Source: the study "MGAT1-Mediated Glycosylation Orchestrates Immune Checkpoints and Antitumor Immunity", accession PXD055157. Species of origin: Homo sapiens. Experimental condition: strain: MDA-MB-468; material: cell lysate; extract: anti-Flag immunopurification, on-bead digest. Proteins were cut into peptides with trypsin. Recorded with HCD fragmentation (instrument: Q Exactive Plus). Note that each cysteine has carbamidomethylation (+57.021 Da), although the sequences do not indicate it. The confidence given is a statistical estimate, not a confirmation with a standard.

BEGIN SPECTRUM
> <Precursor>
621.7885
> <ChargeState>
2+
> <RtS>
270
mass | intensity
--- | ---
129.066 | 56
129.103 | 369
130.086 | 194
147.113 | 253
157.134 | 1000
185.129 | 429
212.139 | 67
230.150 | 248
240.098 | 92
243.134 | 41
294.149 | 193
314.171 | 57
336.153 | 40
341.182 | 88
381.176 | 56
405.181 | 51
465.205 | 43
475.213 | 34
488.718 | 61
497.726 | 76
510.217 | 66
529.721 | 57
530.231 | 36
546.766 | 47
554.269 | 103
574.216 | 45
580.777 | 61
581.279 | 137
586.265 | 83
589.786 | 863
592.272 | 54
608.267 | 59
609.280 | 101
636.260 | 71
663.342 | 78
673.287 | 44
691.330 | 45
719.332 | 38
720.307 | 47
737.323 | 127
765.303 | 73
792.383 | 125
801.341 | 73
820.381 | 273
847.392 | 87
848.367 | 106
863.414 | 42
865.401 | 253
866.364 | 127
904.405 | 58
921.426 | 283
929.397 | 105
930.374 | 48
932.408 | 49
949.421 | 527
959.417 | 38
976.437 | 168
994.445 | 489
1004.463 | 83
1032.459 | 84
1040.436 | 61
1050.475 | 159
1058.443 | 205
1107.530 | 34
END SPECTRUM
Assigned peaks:
129.10	y1-H2O
130.09	y1-NH3
147.11	y1
157.13	a2
185.13	b2
230.15	y2-CH4SO
243.13	int. LE
294.15	y2
314.17	b3
405.18	y3-H2O
465.21	y7 2+
497.73	y8-CH4SO 2+
510.22	y4-CH4SO
529.72	y8 2+
554.27	y9-CH4SO 2+
574.22	y4
586.27	y9 2+
589.79	parent-CH4SO 2+
673.29	y5
792.38	a7
801.34	y6
820.38	b7
865.40	y7-CH4SO
921.43	a8
929.40	y7
932.41	b8-NH3
949.42	b8
994.45	y8-CH4SO
1032.46	b9-CH4SO
1040.44	y8-H2O
1058.44	y8
1107.53	y9-CH4SO
Match: ALEQQVEEM[Oxidation]K and a sodium ion in place of a proton (+21.982 Da), position not fixed by the fragments, probability 90%
Source protein: Myosin-9 (MYH9, P35579) | Location: 1529-1538 | Organism: Homo sapiens | Observed mass: 1241.562 Da